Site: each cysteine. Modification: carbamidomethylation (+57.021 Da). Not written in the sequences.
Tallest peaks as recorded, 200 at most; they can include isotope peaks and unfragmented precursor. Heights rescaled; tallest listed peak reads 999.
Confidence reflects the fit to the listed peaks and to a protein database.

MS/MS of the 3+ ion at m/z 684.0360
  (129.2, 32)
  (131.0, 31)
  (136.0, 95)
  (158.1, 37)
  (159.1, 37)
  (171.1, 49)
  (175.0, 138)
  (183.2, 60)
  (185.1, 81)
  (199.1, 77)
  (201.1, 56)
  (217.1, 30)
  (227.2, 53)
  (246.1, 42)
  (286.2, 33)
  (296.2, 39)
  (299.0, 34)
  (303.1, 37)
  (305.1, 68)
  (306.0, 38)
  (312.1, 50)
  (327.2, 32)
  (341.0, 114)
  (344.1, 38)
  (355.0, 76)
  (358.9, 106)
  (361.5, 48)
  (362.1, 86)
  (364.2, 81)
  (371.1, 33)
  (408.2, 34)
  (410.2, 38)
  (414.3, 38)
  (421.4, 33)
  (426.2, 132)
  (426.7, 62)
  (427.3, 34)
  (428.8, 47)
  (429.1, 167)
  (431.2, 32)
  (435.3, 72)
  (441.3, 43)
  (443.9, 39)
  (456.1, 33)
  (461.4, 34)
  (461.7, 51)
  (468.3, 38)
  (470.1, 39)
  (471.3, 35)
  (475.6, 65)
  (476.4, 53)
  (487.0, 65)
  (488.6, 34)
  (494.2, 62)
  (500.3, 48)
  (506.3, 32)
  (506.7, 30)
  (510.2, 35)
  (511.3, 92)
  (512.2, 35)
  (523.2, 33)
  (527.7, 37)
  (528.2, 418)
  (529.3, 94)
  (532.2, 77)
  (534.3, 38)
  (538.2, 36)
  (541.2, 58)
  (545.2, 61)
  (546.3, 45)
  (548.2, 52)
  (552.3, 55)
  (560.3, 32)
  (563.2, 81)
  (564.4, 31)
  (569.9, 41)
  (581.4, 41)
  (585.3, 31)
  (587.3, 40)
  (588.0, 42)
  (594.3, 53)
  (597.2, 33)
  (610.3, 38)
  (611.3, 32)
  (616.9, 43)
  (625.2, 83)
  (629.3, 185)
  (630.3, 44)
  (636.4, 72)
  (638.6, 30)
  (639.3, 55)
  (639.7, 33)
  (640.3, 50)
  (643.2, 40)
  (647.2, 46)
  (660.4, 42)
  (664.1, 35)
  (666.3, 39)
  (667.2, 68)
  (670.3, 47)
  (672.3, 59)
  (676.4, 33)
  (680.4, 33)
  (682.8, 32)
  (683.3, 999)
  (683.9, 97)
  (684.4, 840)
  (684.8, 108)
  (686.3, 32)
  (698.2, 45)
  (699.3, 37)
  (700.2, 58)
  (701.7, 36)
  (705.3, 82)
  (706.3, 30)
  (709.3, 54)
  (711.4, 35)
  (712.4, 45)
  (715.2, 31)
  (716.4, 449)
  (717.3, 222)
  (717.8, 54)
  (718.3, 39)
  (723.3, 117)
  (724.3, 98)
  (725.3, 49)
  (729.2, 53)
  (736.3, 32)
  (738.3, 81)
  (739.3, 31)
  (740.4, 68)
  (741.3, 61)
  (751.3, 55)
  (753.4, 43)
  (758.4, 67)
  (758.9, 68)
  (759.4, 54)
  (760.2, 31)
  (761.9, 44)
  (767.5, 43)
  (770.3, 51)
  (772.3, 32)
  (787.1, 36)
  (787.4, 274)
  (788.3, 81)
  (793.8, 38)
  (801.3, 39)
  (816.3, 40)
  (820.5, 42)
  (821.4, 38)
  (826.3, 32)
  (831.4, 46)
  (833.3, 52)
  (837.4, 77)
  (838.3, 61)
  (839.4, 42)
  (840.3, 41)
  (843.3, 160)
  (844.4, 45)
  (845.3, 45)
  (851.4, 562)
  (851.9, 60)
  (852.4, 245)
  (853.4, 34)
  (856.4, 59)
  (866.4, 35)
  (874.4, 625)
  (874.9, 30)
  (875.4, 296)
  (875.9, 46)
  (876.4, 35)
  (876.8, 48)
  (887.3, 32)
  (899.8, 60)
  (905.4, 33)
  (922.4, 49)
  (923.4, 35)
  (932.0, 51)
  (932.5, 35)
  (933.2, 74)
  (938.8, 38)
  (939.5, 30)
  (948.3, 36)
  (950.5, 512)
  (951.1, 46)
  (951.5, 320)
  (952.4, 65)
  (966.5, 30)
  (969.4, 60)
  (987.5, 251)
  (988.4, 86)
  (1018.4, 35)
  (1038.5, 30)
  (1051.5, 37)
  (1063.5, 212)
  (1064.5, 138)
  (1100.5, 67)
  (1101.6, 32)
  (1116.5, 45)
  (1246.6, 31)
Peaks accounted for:
y1: 175.0
y2: 303.1
y3: 431.2
y4: 528.2
y5: 629.3
y6: 716.4
y7: 787.4
y8: 874.4
y9: 987.5
y9^2: 494.2
y10: 1100.5
y13^2: 729.2
b2: 227.2
b3: 364.2
b5: 594.3
b6: 723.3
b7: 851.4
b7^2: 426.2
b8: 950.5
b9: 1063.5
b9^2: 532.2
y8-H2O: 856.4
b6-H2O: 705.3
b7-H2O: 833.3
a2: 199.1
y4 13C: 529.3
y5 13C: 630.3
b6-H2O 13C: 706.3
y6 13C: 717.3
y7 13C: 788.3
y9 13C: 988.4
b9 13C: 1064.5
y10 13C: 1101.6
Call: ILHETEQVLLSASTPQQR, secure, 99%
Elemental formula: C88H148N26O30 | Mass error: +0.3 ppm | Bonds covered: 15 of 17 | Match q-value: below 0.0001 | Species: Trichodesmium erythraeum | Observed mass: 2049.086 Da

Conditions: organism=Trichodesmium erythraeum IMS101. Sample conditions: strain: IMS101. Peptides were generated by digestion with trypsin. The mass spectrometer was Orbitrap Fusion. Fragment tolerance: 0.5 m/z.